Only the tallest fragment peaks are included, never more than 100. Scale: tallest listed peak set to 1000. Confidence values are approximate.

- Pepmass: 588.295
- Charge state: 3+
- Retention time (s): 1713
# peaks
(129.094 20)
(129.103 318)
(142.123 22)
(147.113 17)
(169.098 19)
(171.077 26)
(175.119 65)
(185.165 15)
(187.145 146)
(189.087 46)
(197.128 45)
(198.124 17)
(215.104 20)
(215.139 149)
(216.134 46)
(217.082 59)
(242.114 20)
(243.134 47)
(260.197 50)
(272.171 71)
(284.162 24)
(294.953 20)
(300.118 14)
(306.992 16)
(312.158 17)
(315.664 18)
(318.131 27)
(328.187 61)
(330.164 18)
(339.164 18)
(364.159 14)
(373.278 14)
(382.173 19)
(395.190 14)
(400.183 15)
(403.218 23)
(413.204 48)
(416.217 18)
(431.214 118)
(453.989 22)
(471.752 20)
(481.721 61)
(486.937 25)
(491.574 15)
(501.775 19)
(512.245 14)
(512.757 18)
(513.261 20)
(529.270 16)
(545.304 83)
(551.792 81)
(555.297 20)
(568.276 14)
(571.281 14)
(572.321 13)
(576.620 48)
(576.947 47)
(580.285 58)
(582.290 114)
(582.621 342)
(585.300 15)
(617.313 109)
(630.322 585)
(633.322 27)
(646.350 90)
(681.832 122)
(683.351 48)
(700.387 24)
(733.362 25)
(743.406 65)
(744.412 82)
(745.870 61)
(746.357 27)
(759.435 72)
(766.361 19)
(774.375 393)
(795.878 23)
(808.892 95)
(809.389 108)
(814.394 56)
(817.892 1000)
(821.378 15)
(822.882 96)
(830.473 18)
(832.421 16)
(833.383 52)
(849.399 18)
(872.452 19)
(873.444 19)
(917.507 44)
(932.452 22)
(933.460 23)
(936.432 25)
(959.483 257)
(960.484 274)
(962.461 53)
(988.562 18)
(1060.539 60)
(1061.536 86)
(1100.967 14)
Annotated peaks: {"817.89": "y15++", "774.38": "y14++", "582.62": "prec-NH3+++", "681.83": "y12++", "582.29": "prec-H2O+++", "617.31": "y11++", "809.39": "y15-H2O++ 13C", "808.89": "y15-H2O++", "551.79": "y10++", "272.17": "y2", "175.12": "y1", "745.87": "y13++", "814.39": "y7-NH3", "833.38": "b8", "216.13": "b2", "746.36": "b14++", "700.39": "y6", "933.46": "b9 13C", "932.45": "b9", "555.30": "y5-NH3", "416.22": "y7++", "198.12": "b2-H2O", "512.25": "b5-H2O", "572.32": "y5"}
Proposed sequence: KSGQEMTAVMQSGRPR
Certainty: 0.99
Lower-ranked matches: n/a
Mods: none | Chemical formula: C70H123N25O24S2 | Calculated monoisotopic mass: 1761.8614 Da | Precursor neutral mass: 1761.863 Da | Order taken from the database: T7-A8, S12-R14

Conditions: The specimen is from Homo sapiens. Protein digestion was performed with trypsin. Frag. method: HCD.